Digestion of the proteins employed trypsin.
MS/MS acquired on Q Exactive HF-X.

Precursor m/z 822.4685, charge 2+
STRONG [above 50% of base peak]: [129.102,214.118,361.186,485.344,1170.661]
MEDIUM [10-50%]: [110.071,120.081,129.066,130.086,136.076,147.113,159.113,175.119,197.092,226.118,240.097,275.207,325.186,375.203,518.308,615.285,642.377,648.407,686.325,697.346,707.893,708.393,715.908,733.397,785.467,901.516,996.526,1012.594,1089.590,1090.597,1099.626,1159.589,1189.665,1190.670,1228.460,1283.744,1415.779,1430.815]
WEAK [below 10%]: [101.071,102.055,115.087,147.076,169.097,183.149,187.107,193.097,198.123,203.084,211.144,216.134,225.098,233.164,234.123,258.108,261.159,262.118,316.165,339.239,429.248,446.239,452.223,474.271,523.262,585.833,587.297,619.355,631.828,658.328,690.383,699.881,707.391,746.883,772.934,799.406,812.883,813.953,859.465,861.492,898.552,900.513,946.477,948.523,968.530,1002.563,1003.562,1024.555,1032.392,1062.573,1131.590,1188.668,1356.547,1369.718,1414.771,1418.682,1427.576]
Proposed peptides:
* VNFLASNLHYPLKK (confidence 99%)
Mods: none
Elemental formula: C78H122N20O19
Precursor mass error: +1.8 ppm
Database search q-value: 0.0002
Observed mass: 1642.922 Da
Stretches of unproven order: P11-L12
What each peak is: immonium H (110.071); immonium F (120.081); y1-H2O (129.102); y1-NH3 (130.086); immonium Y (136.076); y1 (147.113); internal PL-CO (183.149); b2-NH3 (197.092); internal PL (211.144); b2 (214.118); internal FL-CO (233.164); internal NF-CO (234.123); internal FL (261.159); internal NF (262.118); y2 (275.207); internal PLK (339.239); b3 (361.186); internal NFL (375.203); internal NFLA (446.239); internal SNLH (452.223); b4 (474.271); y4 (485.344); y10(2+) (585.833); y11(2+) (642.377); y5 (648.407); y12-NH3(2+) (707.391); y12(2+) (715.908); y13(2+) (772.934); y6 (785.467); precursor-NH3(2+) (813.953); b8 (859.465); y7 (898.552); a9 (968.530); b9 (996.526); y8 (1012.594); y9 (1099.626); a10 (1131.590); b10 (1159.589); y10 (1170.661); y11 (1283.744); b12 (1369.718); y12 (1430.815)